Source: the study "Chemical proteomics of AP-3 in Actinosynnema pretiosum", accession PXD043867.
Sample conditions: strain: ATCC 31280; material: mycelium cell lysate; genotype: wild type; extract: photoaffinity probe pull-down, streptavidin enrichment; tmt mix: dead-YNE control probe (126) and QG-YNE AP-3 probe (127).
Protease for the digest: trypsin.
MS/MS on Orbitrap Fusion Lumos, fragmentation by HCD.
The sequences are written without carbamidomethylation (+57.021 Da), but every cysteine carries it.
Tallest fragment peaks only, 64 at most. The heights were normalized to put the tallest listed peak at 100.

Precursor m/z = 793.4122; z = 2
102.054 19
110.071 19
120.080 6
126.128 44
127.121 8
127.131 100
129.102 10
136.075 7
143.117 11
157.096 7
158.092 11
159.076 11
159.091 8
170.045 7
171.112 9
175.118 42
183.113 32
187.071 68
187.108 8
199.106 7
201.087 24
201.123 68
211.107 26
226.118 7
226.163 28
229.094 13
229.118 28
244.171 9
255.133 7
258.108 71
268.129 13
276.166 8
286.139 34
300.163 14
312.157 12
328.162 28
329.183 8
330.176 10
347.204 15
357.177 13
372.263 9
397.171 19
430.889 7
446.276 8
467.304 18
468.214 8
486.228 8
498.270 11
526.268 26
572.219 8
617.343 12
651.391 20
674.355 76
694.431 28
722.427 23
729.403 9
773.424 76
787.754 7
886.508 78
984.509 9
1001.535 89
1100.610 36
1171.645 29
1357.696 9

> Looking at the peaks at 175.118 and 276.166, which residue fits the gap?
The two peaks differ by 101.048; this matches threonine (T), residue mass 101.048.

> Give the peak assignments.
175.118 -> y1, 276.166 -> y2, 347.204 -> y3, 446.276 -> y4, 617.343 -> y6, 674.355 -> y7, 773.424 -> y8, 886.508 -> y9, 1001.535 -> y10, 1100.610 -> y11, 1171.645 -> y12, 1357.696 -> y14, 229.118 -> b2, 286.139 -> b3, 158.092 -> y1-17, 330.176 -> y3-17, 984.509 -> y10-17, 211.107 -> b2-18, 268.129 -> b3-18, 397.171 -> b4-18, 468.214 -> b5-18, 102.054 -> a1, 201.123 -> a2, 129.102 -> int VG-28, 143.117 -> int AV-28, 157.096 -> int VG, 159.076 -> int GE-28, 171.112 -> int AV, 187.071 -> int GE, 201.087 -> int EA, 229.094 -> int GGN, 258.108 -> int GEA, 328.162 -> int VGGN, 357.177 -> int VGEA

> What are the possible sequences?
#1 EVGEAVDIVGGNVATR [almost certain, 99%]

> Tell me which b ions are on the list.
b2 and b3.

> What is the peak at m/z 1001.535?
Peak m/z 1001.535 -> y10: the last 10 residues (DIVGGNVATR), charge 1+.

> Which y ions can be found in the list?
y1, y2, y3, y4, y6, y7, y8, y9, y10, y11, y12 and y14.

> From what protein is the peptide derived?
Inosine-5'-monophosphate dehydrogenase (guaB, A0AA45L3F0), residues 276 to 291.